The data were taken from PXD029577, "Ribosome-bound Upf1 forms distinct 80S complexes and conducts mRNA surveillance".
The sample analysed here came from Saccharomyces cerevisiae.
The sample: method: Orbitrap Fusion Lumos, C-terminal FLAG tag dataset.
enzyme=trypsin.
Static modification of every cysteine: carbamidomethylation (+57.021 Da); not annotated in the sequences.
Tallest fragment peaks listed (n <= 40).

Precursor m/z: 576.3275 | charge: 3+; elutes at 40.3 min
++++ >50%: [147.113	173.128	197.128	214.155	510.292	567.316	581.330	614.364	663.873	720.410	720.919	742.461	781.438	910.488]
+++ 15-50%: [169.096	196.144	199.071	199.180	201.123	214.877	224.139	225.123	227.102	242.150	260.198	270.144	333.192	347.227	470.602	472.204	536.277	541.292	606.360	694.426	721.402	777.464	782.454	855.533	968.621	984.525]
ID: SSIIDNELIKPLQTR [0.99]
PTMs: none
Molecular formula: C75H131N21O25
Monoisotopic mass: 1725.9625 Da
Precursor mass error: -1.1 ppm
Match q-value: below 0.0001
Protein match: Helicase SWR1 (SWR1, Q05471)
Neutral mass: 1725.961 Da
Ion assignments: 614.364: y5, 742.461: y6, 855.533: y7, 968.621: y8, 606.360: y10 2+, 663.873: y11 2+, 720.410: y12 2+, 270.144: b3-H2O, 472.204: int(IDNE)